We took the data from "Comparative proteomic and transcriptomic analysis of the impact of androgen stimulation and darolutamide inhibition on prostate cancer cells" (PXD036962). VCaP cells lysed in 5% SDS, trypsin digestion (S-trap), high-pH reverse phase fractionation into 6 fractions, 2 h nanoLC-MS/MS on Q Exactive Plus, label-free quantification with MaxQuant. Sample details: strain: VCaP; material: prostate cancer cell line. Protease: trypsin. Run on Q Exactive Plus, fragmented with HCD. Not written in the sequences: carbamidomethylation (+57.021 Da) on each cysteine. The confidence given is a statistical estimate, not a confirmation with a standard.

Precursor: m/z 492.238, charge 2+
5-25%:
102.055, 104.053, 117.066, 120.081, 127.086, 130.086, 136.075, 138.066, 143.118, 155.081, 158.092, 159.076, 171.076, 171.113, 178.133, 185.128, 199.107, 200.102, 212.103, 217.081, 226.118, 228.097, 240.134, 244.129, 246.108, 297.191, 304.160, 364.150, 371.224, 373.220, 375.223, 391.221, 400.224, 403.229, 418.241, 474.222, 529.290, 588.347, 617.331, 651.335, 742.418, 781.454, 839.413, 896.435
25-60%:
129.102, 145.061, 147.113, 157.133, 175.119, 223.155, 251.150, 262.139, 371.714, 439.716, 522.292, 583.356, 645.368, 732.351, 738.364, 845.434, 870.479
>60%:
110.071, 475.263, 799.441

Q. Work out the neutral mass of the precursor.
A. The neutral mass is 982.461 Da, from (m/z − 1.00728) × 2.

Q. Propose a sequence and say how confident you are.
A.
- SGTSEFLN[+0.9840]K | 99%

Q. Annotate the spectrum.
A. 102.055 (imm(E)) | 117.066 (a2+) | 120.081 (imm(F)) | 129.102 (y1-H2O+) | 130.086 (y1-NH3+) | 145.061 (b2+) | 147.113 (y1+) | 228.097 (b3-H2O+) | 244.129 (y2-H2O+) | 246.108 (b3+) | 262.139 (y2+) | 364.150 (internal SEF) | 375.223 (y3+) | 439.716 (y8-H2O++) | 522.292 (y4+) | 651.335 (y5+) | 738.364 (y6+) | 839.413 (y7+) | 896.435 (y8+)

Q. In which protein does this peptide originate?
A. Endoplasmin (HSP90B1, P14625), residues 169 to 177.

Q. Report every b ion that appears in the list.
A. b2 and b3.

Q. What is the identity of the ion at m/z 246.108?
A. At m/z 246.108: b3+, corresponding to the first 3 residues (SGT), charge 1+.

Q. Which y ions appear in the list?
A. y1, y2, y3, y4, y5, y6, y7 and y8.